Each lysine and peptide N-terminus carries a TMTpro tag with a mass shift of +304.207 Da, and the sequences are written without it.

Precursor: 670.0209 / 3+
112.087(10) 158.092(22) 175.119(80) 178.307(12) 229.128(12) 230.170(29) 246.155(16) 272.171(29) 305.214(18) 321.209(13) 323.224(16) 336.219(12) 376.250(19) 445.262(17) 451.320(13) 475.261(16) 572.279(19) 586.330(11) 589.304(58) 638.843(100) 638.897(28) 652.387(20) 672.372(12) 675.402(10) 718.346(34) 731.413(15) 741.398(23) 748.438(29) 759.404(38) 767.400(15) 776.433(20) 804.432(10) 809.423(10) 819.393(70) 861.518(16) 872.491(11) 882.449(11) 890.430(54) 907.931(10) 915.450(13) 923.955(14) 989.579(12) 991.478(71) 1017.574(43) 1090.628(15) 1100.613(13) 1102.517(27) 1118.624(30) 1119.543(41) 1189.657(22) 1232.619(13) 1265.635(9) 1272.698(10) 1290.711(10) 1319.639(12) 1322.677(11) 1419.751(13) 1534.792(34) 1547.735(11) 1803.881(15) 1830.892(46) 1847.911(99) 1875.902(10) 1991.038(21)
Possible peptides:
1. RNNSLQTATENTQAR	0.99
Mods: only the fixed ones
Chemical formula: C74[13C]7H139N27[15N]2O30
Calculated mass: 2007.0418 Da
Error: -0.5 ppm
Cleavages seen: 11 of 14
Source protein: FK506-binding protein 15 (Fkbp15, Q6P9Q6)
Observed mass: 2007.041 Da
Marked peaks: 112.087 R-NH3 immonium, 158.092 y_1-NH3, 175.119 y_1, 229.128 y_2-NH3, 246.155 y_2, 305.214 cleaved tag, 445.262 b_5^2, 475.261 y_4, 572.279 y_5-NH3, 586.330 b_8-H2O^2, 589.304 y_5, 672.372 b_3-NH3, 718.346 y_6, 748.438 a_4, 759.404 b_4-NH3, 767.400 b_11^2, 776.433 b_4, 819.393 y_7, 872.491 b_5-NH3, 890.430 y_8, 989.579 a_6, 991.478 y_9, 1017.574 b_6, 1090.628 a_7, 1100.613 b_7-H2O, 1102.517 y_10-NH3, 1118.624 b_7, 1119.543 y_10, 1189.657 b_8, 1232.619 y_11, 1272.698 b_9-H2O, 1290.711 b_9, 1419.751 b_10, 1547.735 y_14

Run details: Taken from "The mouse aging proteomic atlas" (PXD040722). The origin of the sample is Mus musculus. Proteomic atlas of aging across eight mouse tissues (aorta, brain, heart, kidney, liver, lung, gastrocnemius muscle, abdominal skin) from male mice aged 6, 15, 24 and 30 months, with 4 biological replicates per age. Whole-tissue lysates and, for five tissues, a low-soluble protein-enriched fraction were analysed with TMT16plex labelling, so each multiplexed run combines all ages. The sample: strain: C57BL/6J; genotype: wild type; mixed in run: ages 6, 15, 24 and 30 months. The proteins were cleaved with trypsin. The instrument used was Orbitrap Fusion Lumos.